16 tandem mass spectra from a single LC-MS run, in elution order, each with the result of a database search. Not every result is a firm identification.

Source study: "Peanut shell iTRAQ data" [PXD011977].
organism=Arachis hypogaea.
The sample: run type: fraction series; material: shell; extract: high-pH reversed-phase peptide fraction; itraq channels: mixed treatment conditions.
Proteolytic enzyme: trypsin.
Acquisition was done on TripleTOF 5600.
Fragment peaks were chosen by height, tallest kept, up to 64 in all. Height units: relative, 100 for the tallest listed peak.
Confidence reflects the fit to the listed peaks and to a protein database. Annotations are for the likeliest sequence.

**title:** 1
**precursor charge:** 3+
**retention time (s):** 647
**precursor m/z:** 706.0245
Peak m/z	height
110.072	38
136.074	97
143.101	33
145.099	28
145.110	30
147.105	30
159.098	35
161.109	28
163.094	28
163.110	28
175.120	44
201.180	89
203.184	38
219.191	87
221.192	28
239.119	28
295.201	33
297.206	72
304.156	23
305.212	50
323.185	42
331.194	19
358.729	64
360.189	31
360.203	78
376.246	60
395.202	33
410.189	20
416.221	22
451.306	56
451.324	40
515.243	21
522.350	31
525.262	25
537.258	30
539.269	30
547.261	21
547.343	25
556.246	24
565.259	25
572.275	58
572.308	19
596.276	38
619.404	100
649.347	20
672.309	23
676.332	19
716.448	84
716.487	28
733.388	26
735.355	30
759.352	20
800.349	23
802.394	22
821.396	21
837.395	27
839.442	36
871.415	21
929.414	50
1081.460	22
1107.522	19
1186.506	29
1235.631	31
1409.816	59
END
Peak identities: 451.324 [y(1) +K(+304.21)] | 522.350 [y(2) +A] | 619.404 [y(3) +P] | 716.448 [y(4) +P] | 358.729 [y(4)++] | 395.202 [b(4)] | 800.349 [b(7) +FEE] | 929.414 [b(8) +E] | 1186.506 [b(11)-H2O] | 110.072 [imm H] | 305.212 [whole tag]
Ranked matches:
#1 GVHTFEEESTSPVPPAK(+304.21)	probable
Matched intensity: 23%

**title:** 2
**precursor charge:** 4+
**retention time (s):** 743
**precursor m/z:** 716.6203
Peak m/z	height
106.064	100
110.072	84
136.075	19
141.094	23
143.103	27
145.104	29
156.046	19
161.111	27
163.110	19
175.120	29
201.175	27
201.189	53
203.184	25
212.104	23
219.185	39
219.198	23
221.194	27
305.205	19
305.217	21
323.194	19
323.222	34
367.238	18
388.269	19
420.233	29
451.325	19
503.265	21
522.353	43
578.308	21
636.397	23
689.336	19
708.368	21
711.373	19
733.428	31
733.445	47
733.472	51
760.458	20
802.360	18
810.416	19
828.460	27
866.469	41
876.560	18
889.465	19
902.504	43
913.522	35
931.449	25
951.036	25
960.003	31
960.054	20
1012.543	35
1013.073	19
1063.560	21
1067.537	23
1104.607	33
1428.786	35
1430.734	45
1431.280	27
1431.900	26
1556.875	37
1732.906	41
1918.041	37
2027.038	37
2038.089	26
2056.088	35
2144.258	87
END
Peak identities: 175.120 [y(1) +R] | 503.265 [y(5)] | 420.233 [b(1) +(+304.21)-D] | 1104.607 [b(4) +HDK(+304.21)] | 1428.786 [b(7) +PVQ] | 1556.875 [b(8) +Q] | 828.460 [b(9)++ +V] | 802.360 [y(8)-CH4SO] | 1063.560 [b(13)-H2O++] | 110.072 [imm H]
Ranked matches:
#1 (+304.21)-DHDK(+304.21)PVQQVIVEM(+15.99)TDGGVDR isolated at M+1	unlikely

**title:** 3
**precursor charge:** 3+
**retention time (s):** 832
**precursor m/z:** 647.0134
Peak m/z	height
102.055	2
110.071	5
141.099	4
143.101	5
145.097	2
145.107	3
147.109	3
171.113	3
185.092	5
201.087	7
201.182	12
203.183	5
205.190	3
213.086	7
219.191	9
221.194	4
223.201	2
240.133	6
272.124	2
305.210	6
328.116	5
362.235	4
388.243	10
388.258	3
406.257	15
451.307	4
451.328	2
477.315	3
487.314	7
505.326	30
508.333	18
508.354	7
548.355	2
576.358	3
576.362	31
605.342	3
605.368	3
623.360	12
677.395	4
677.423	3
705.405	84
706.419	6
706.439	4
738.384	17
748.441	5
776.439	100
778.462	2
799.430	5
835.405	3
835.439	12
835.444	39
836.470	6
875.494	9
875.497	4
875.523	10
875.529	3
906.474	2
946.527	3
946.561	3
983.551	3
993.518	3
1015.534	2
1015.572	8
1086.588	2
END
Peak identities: 451.307 [y(1) +K(+304.21)] | 508.333 [y(2) +G] | 623.360 [y(3) +N(+0.98)] | 738.384 [y(4) +D] | 835.444 [y(5) +P] | 906.474 [y(6) +A] | 993.518 [y(7) +S] | 406.257 [b(1) +(+304.21)-T] | 505.326 [b(2) +V] | 576.362 [b(3) +A] | 705.405 [b(4) +E] | 776.439 [b(5) +A] | 875.523 [b(6) +V] | 946.561 [b(7) +A] | 487.314 [b(2)-H2O] | 1015.572 [b(8)-H2O] | 1086.588 [b(9)-H2O] | 748.441 [a(5)] | 171.113 [int. VA] | 185.092 [int. PD-CO] | 201.087 [int. AE] | 213.086 [int. PD] | 272.124 [int. AEA] | 102.055 [imm E] | 305.210 [whole tag]
Ranked matches:
#1 (+304.21)-TVAEAVASAPDN(+0.98)GK(+304.21)	confident
Matched intensity: 71%

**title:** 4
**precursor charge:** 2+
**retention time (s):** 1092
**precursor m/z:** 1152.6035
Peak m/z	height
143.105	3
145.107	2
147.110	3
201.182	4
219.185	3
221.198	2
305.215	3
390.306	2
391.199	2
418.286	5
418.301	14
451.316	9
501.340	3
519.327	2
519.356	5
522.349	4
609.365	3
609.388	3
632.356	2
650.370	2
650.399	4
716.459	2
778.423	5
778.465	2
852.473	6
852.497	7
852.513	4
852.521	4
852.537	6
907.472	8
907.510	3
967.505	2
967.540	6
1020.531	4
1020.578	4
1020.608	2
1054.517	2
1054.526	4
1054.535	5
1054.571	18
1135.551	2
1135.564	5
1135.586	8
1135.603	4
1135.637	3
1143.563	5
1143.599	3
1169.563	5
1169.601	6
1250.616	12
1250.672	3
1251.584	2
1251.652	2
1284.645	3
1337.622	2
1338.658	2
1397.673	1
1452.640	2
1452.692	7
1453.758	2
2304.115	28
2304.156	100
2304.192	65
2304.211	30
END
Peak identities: 451.316 [y(1) +K(+304.21)] | 522.349 [y(2) +A] | 609.388 [y(3) +S] | 852.513 [y(6) +GSV] | 967.540 [y(7) +N(+0.98)] | 1054.571 [y(8) +S] | 418.301 [b(1) +(+304.21)-L] | 907.472 [b(5)] | 1020.578 [b(6) +I] | 1135.603 [b(7) +D] | 778.465 [y(5)-NH3] | 501.340 [b(2)-H2O] | 390.306 [a(1)] | 1143.599 [precursor-NH3++] | 305.215 [whole tag]
Ranked matches:
#1 (+304.21)-LTMQEIDNSN(+0.98)GSVSAK(+304.21) isolated at M+1	probable
Matched intensity: 19%

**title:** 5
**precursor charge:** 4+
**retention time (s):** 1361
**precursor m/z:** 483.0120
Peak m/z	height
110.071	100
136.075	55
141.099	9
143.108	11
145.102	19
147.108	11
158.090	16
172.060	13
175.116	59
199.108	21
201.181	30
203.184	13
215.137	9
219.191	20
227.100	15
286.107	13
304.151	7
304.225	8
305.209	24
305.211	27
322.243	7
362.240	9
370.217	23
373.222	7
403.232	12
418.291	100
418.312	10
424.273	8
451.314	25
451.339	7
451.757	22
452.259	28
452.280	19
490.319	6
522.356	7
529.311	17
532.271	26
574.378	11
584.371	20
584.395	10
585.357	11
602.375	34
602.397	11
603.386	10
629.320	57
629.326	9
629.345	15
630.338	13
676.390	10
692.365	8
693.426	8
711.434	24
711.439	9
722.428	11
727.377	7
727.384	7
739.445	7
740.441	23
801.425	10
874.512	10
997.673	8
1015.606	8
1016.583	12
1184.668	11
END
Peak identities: 175.116 [y(1) +R] | 403.232 [y(3) +ID] | 532.271 [y(4) +E] | 629.326 [y(5) +P] | 418.291 [b(1) +(+304.21)-L] | 602.375 [b(3) +PS] | 739.445 [b(4) +H] | 370.217 [b(4)++] | 451.757 [b(5)++ +Y] | 1015.606 [b(6) +L] | 158.090 [y(1)-NH3] | 584.371 [b(3)-H2O] | 574.378 [a(3)] | 199.108 [int. PE-CO] | 227.100 [int. PE] | 110.071 [imm H] | 136.075 [imm Y] | 305.211 [whole tag] | 452.259 [b(5)++ isotope]
Ranked matches:
#1 (+304.21)-LPSHYLVSPPEIDR isolated at M+2	confident
Matched intensity: 50%

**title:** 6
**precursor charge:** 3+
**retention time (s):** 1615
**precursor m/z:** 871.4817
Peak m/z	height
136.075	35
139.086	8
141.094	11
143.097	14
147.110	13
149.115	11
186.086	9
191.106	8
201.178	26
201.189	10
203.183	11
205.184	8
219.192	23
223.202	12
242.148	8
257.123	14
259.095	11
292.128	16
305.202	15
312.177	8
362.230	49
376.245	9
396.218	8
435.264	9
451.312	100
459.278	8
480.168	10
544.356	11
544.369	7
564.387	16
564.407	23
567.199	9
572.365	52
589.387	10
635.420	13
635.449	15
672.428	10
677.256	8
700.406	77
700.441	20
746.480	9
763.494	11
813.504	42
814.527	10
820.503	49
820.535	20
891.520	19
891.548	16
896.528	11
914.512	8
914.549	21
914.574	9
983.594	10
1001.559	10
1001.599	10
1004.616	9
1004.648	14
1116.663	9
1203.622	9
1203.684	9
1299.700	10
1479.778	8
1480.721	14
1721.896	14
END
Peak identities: 451.312 [y(1) +K(+304.21)] | 564.407 [y(2) +I] | 635.449 [y(3) +A] | 763.494 [y(4) +Q] | 820.535 [y(5) +G] | 891.548 [y(6) +A] | 1004.648 [y(7) +L] | 362.230 [b(1) +(+304.21)-G] | 572.365 [b(3) +PI] | 700.441 [b(4) +Q] | 813.504 [b(5) +L] | 914.549 [b(6) +T] | 1001.599 [b(7) +S] | 1479.778 [b(11)] | 746.480 [y(4)-NH3] | 983.594 [b(7)-H2O] | 1299.700 [b(10)-NH3] | 544.369 [a(3)] | 186.086 [int. GQ] | 242.148 [int. IQ] | 257.123 [int. AGQ] | 292.128 [int. YQ] | 136.075 [imm Y]
Ranked matches:
#1 (+304.21)-GPIQLTSNSNYQLAGQAIK(+304.21) isolated at M+1	unlikely
#2 (+304.21)-GPIQLTSNSN(+0.98)YQLAGQAIK(+304.21)	unlikely
#3 (+304.21)-GPIQLTSN(+0.98)SNYQLAGQAIK(+304.21)	unlikely
#4 (+304.21)-GPIQLTSNSNYQ(+0.98)LAGQAIK(+304.21)	unlikely

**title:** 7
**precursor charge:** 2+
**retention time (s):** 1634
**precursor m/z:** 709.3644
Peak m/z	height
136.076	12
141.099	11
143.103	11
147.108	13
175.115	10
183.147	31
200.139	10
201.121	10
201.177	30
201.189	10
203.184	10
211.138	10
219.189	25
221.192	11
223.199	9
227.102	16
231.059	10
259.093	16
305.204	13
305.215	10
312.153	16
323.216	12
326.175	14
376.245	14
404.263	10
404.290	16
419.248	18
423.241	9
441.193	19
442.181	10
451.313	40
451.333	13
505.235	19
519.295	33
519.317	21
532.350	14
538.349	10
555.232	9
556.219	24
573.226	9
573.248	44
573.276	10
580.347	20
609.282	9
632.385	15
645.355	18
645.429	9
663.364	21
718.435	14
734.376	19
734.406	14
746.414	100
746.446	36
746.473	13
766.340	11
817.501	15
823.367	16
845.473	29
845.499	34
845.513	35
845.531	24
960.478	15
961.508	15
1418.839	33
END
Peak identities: 573.248 [y(5)] | 519.317 [b(2) +(+304.21)-VD] | 632.385 [b(3) +L] | 746.446 [b(4) +N] | 845.499 [b(5) +V] | 231.059 [y(2)-NH3] | 555.232 [y(5)-H2O] | 556.219 [y(5)-NH3] | 718.435 [a(4)] | 817.501 [a(5)]
Ranked matches:
#1 (+304.21)-VDLNVPLDDN	possible

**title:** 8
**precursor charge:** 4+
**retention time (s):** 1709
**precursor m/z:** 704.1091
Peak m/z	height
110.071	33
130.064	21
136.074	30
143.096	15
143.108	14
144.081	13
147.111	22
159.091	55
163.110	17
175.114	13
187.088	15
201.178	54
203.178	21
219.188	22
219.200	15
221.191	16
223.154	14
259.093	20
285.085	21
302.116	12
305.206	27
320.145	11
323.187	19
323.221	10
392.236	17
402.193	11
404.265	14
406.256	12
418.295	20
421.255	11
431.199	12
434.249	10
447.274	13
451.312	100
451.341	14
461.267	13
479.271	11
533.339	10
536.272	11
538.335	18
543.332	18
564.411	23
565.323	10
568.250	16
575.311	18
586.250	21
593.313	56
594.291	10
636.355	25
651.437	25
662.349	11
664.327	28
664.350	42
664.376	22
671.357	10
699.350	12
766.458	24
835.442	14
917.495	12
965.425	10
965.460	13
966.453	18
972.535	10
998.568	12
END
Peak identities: 451.312 [y(1) +K(+304.21)] | 564.411 [y(2) +I] | 651.437 [y(3) +S] | 766.458 [y(4) +N(+0.98)] | 392.236 [b(1) +(+304.21)-S] | 479.271 [b(2) +S] | 593.313 [b(3) +N] | 664.350 [b(4) +A] | 965.460 [b(6) +WD] | 461.267 [b(2)-H2O] | 575.311 [b(3)-H2O] | 966.453 [b(15)-NH3++] | 565.323 [a(3)] | 636.355 [a(4)] | 421.255 [int. HIGI] | 110.071 [imm H] | 136.074 [imm Y] | 159.091 [imm W]
Ranked matches:
#1 (+304.21)-SSNAWDPSYTHIGIDVN(+0.98)SIK(+304.21)	probable
Matched intensity: 41%

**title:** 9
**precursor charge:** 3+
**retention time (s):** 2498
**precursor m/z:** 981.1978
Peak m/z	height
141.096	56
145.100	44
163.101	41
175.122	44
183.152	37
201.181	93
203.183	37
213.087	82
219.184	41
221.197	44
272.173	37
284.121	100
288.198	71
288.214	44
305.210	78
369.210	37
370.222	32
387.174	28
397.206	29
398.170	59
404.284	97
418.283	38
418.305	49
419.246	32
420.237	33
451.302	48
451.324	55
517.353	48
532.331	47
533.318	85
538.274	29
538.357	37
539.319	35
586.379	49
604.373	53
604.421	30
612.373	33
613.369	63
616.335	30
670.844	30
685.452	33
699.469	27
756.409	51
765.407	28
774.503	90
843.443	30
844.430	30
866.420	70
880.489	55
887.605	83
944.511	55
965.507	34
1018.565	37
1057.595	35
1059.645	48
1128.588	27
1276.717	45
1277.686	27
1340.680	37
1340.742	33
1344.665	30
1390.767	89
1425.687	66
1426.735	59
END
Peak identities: 451.324 [y(1) +K(+304.21)] | 538.357 [y(2) +S] | 756.409 [y(4) +AM(+15.99)] | 843.443 [y(5) +S] | 944.511 [y(6) +T] | 1057.595 [y(7) +I] | 1340.680 [y(10) +PDA] | 670.844 [y(10)++] | 404.284 [b(1) +(+304.21)-V] | 774.503 [b(5)] | 1059.645 [b(8) +IGD] | 1390.767 [b(11) +TTE] | 1276.717 [y(10)-CH4SO] | 586.379 [b(3)-H2O] | 699.469 [b(4)-H2O]
Ranked matches:
#1 (+304.21)-VISLGIGDTTEPIPDAITSAM(+15.99)SK(+304.21) isolated at M+1	confident
Matched intensity: 25%

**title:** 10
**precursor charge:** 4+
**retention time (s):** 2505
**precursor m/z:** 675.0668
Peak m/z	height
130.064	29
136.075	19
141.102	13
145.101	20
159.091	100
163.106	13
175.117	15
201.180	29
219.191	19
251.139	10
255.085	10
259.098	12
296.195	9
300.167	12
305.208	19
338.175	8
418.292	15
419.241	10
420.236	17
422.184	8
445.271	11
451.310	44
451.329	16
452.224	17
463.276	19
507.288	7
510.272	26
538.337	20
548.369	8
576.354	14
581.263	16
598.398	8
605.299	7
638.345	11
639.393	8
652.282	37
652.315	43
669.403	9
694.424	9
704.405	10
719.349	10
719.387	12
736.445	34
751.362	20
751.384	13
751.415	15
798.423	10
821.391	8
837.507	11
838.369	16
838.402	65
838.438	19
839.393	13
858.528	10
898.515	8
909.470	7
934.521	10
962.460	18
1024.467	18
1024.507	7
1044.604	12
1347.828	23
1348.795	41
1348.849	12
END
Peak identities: 451.310 [y(1) +K(+304.21)] | 538.337 [y(2) +S] | 669.403 [y(3) +M] | 798.423 [y(4) +E] | 420.236 [b(1) +(+304.21)-N(+0.98)] | 719.349 [b(4) +GQN] | 962.460 [b(6) +WG] | 909.470 [y(5)-H2O] | 605.299 [y(7)-H2O++] | 136.075 [imm Y] | 159.091 [imm W] | 305.208 [whole tag]
Ranked matches:
#1 (+304.21)-N(+0.98)GQNWGFPTYNWEEMSK(+304.21)	likely

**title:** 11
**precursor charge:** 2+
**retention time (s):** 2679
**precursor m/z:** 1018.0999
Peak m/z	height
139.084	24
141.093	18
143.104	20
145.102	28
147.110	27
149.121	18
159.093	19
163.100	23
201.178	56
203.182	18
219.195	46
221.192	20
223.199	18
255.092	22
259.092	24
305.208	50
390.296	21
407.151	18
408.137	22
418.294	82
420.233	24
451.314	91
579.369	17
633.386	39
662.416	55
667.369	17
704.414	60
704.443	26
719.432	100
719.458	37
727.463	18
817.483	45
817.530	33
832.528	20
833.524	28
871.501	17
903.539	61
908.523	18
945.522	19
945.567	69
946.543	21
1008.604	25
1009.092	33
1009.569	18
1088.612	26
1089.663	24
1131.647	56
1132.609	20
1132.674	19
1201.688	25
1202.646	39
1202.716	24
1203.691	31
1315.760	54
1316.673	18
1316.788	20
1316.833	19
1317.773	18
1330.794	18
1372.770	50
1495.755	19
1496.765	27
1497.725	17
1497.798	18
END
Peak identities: 451.314 [y(1) +K(+304.21)] | 662.416 [y(3) +PN] | 719.432 [y(4) +G] | 832.528 [y(5) +I] | 903.539 [y(6) +A] | 1330.794 [y(9) +LQW] | 418.294 [b(1) +(+304.21)-L] | 633.386 [b(3) +SQ] | 704.414 [b(4) +A] | 945.567 [b(6) +LQ] | 1131.647 [b(7) +W] | 1315.760 [b(9) +AI] | 1372.770 [b(10) +G] | 390.296 [a(1)] | 1008.604 [precursor-H2O++] | 1009.092 [precursor-NH3++] | 159.093 [imm W] | 833.524 [y(5) isotope]
Ranked matches:
#1 (+304.21)-LSQALQWAIGPNK(+304.21) isolated at M+1	confident
Matched intensity: 44%

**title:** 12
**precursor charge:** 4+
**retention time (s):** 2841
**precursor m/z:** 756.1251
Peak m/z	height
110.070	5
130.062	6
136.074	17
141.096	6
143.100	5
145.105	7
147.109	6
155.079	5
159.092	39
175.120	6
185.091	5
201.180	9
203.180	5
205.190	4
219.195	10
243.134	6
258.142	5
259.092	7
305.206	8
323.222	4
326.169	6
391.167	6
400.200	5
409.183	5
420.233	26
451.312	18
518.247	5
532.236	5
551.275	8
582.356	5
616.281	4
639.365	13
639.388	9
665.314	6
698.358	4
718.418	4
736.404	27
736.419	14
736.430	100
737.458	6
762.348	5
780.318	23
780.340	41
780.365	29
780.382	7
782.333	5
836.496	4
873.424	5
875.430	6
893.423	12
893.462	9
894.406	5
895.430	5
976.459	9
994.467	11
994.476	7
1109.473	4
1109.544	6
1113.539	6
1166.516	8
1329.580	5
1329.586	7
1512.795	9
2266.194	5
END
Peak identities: 451.312 [y(1) +K(+304.21)] | 582.356 [y(2) +M] | 639.388 [y(3) +G] | 736.430 [y(4) +P] | 420.233 [b(1) +(+304.21)-D] | 551.275 [b(2) +M] | 665.314 [b(3) +N] | 780.340 [b(4) +D] | 893.423 [b(5) +I] | 994.476 [b(6) +T] | 1166.516 [b(8) +N(+0.98)G] | 1329.586 [b(9) +Y] | 718.418 [y(4)-H2O] | 762.348 [b(4)-H2O] | 875.430 [b(5)-H2O] | 976.459 [b(6)-H2O] | 155.079 [int. PG] | 136.074 [imm Y] | 159.092 [imm W]
Ranked matches:
#1 (+304.21)-DMNDITN(+0.98)GYLETTINWVPGMK(+304.21)	probable
Matched intensity: 49%

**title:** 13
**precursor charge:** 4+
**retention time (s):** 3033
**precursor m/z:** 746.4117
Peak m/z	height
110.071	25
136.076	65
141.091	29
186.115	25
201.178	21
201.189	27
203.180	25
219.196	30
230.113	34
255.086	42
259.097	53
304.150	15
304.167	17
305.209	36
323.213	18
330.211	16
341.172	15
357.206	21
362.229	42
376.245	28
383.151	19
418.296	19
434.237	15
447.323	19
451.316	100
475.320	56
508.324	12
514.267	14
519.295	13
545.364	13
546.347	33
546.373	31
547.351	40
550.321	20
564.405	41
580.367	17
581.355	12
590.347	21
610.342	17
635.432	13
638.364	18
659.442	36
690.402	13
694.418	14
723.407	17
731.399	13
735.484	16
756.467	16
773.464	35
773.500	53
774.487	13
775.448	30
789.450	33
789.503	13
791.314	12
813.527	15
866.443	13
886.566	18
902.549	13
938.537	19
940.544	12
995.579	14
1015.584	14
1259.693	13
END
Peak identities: 451.316 [y(1) +K(+304.21)] | 564.405 [y(2) +I] | 635.432 [y(3) +A] | 938.537 [y(6) +SDT] | 995.579 [y(7) +G] | 362.229 [b(1) +(+304.21)-G] | 475.320 [b(2) +I] | 546.347 [b(3) +A] | 659.442 [b(4) +L] | 886.566 [b(6) +NL] | 1259.693 [b(9) +EN(+0.98)E] | 756.467 [b(5)-NH3] | 447.323 [a(2)] | 304.167 [int. VFG]
Ranked matches:
#1 (+304.21)-GIALNLEN(+0.98)ENVGIVVFGSDTAIK(+304.21)	possible
#2 (+304.21)-GIALNLENEN(+0.98)VGIVVFGSDTAIK(+304.21)	unlikely
#3 (+304.21)-GIALNLENENVGIVVFGSDTAIK(+304.21) isolated at M+1	unlikely

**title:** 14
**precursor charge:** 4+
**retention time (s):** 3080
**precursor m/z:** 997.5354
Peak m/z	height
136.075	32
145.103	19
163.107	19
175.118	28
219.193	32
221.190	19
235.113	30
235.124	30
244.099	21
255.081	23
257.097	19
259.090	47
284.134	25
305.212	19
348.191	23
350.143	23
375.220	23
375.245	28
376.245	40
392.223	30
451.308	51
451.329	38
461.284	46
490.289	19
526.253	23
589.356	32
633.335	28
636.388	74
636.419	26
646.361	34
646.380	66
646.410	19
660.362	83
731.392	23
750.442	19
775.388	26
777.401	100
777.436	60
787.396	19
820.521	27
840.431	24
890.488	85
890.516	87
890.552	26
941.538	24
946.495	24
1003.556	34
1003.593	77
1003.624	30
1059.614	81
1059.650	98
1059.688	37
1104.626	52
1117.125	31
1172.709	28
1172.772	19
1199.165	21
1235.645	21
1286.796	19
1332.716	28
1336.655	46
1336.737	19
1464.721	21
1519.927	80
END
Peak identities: 636.388 [y(3) +GQK(+304.21)] | 375.245 [y(4)++ +L] | 820.521 [y(5) +A] | 1059.650 [y(8) +PAA] | 1172.709 [y(9) +L] | 1519.927 [y(12) +PHL] | 1117.125 [y(19)++] | 376.245 [b(1) +(+304.21)-A] | 490.289 [b(3) +GG] | 589.356 [b(4) +V] | 646.380 [b(5) +G] | 777.436 [b(6) +M] | 890.516 [b(7) +I] | 1003.593 [b(8) +L] | 1104.626 [b(9) +T] | 1332.716 [b(11) +NN] | 350.143 [int. DPH] | 461.284 [int. PHLL] | 136.075 [imm Y] | 305.212 [whole tag]
Ranked matches:
#1 (+304.21)-AGGVGMILTNNEEYGEELVADPHLLPAAALGQK(+304.21) isolated at M+1	probable
Matched intensity: 40%

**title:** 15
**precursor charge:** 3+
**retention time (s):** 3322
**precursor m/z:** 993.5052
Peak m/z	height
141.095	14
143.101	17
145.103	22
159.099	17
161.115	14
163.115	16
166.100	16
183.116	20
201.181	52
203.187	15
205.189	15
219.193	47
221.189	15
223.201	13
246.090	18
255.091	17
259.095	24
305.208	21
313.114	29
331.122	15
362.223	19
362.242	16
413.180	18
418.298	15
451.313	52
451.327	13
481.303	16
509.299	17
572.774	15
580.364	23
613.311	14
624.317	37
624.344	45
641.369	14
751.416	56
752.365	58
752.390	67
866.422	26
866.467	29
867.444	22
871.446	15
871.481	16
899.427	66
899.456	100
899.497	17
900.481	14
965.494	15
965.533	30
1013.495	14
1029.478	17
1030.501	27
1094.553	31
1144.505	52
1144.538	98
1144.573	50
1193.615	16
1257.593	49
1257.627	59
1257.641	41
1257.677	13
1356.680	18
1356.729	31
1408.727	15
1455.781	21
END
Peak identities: 451.313 [y(1) +K(+304.21)] | 580.364 [y(2) +E] | 751.416 [y(4) +GN] | 866.467 [y(5) +N(+0.98)] | 965.533 [y(6) +V] | 1094.553 [y(7) +E] | 1193.615 [y(8) +V] | 1408.727 [y(10) +NT] | 509.299 [b(2) +(+304.21)-GF] | 624.317 [b(3) +D] | 752.390 [b(4) +Q] | 899.456 [b(5) +F] | 1030.501 [b(6) +M] | 1144.538 [b(7) +N] | 1257.627 [b(8) +L] | 1356.680 [b(9) +V] | 1455.781 [b(10) +V] | 481.303 [a(2)] | 313.114 [int. DNT-H2O] | 331.122 [int. DNT]
Ranked matches:
#1 (+304.21)-GFDQFMNLVVDNTVEVN(+0.98)GNEK(+304.21)	confident
Matched intensity: 42%

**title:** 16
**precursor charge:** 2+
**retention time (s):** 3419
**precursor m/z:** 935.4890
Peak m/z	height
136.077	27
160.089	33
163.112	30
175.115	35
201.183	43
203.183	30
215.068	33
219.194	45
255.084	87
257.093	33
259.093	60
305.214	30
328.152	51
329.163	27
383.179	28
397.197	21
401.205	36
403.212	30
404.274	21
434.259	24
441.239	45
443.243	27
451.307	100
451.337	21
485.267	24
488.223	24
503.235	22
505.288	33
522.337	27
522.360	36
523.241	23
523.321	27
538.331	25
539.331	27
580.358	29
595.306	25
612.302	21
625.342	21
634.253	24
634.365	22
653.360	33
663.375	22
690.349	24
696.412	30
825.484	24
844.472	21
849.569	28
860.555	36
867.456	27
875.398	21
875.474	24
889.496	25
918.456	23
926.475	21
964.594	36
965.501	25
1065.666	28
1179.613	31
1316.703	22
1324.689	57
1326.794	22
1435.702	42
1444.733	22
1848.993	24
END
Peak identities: none made
Ranked matches: unidentified